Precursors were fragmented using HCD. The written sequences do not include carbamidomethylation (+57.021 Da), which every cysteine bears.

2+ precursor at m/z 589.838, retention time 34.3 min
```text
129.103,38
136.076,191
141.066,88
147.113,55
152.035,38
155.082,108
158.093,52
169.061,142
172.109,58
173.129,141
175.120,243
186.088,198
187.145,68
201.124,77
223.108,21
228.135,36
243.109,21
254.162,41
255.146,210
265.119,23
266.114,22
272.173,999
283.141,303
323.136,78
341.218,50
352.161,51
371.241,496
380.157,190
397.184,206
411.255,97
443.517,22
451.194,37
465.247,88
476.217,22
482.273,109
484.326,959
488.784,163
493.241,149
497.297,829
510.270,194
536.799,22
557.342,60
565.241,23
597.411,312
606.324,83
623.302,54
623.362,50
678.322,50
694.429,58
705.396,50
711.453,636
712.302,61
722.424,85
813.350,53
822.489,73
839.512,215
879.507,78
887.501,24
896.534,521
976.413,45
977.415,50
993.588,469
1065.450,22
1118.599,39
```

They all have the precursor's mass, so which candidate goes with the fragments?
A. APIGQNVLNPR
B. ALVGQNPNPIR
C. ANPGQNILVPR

Answer: C

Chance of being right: 99%
Peak labels:
175.120	y1 +R
272.173	y2 +P
371.241	y3 +V
484.326	y4 +L
597.411	y5 +I
711.453	y6 +N
839.512	y7 +Q
896.534	y8 +G
993.588	y9 +P
497.297	y9(2+)
186.088	b2 +AN
283.141	b3 +P
254.162	y2-H2O
694.429	y6-NH3
822.489	y7-NH3
879.507	y8-NH3
488.784	y9-NH3(2+)
169.061	b2-NH3
266.114	b3-NH3
323.136	b4-NH3
451.194	b5-NH3
565.241	b6-NH3
678.322	b7-NH3
158.093	a2
255.146	a3
155.082	int. PG
228.135	int. NI
243.109	int. QN
341.218	int. NIL
397.184	int. NPGQ
510.270	int. PGQNI